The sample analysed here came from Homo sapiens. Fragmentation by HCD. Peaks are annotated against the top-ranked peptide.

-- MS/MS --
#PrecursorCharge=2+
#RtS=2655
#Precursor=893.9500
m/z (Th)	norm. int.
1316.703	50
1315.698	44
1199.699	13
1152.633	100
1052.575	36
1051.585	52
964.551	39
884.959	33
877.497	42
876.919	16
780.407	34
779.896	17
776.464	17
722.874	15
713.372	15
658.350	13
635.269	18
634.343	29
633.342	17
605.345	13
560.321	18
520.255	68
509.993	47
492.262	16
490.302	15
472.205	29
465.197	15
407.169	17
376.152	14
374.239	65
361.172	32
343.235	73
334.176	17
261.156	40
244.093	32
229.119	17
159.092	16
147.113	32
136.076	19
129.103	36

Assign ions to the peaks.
{"129.103": "y1-H2O", "136.076": "Imm-Y", "147.113": "y1", "229.119": "b2", "244.093": "int DQ", "343.235": "y3", "472.205": "b4", "490.302": "y4", "635.269": "b5", "658.350": "y12 2+", "713.372": "y13-H2O 2+", "776.464": "y7", "779.896": "y14 2+", "964.551": "y9", "1051.585": "y10", "1152.633": "y11", "1315.698": "y12", "1316.703": "y12 iso1"}

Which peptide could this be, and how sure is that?
LDDQYTSSTGTKFPVK 0.99